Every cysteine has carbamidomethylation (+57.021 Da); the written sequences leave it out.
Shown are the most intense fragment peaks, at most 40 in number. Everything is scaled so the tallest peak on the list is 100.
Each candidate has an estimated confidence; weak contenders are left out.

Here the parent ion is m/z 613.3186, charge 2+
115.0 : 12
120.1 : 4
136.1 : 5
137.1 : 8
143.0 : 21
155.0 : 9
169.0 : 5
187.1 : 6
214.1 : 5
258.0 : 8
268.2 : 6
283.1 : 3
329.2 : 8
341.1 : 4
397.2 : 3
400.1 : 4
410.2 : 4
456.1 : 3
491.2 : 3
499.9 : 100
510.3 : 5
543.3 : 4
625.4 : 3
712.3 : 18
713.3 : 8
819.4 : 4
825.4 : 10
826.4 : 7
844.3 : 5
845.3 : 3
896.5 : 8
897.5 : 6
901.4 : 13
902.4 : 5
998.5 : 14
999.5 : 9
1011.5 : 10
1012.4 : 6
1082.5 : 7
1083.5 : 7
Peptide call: GGLPGADDLFQK(+8.01), probability 0.99
Modifications: a heavy SILAC label on K12; Formula: C48[13C]6H84N12[15N]2O18; Monoisotopic mass: 1224.6230 Da; Mass error: -0.3 ppm; Intensity explained: 49%; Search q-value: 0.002; Protein: Clathrin heavy chain (CHC1, P22137); Location: 361-372; Organism: Saccharomyces cerevisiae; Precursor neutral mass: 1224.623 Da; Order not shown by the fragments: A6-D8, L9-F10
Interpreted peaks:
- 155.0: y1+
- 283.1: y2+
- 543.3: y4+
- 844.3: y7+
- 901.4: y8+
- 998.5: y9+
- 499.9: y9++
- 115.0: b2+
- 137.1: y1-H2O+
- 120.1: immonium F
- 902.4: y8+ 13C
- 999.5: y9+ 13C

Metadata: In terms of species, the sample is from Saccharomyces cerevisiae. The study asks whether the conserved aspartic protease Ddi1 helps repair DNA-protein crosslinks in budding yeast. Chromatin from yeast lacking WSS1 and DDI1, complemented with either wild-type DDI1 or the protease-dead ddi1-D220A and treated with hydroxyurea, was compared by SILAC proteomics. Sample conditions: material: chromatin fraction. The protease used was trypsin. Instrument and fragmentation method: Orbitrap Fusion, HCD. The fragment scans are low resolution (about ±0.5 m/z).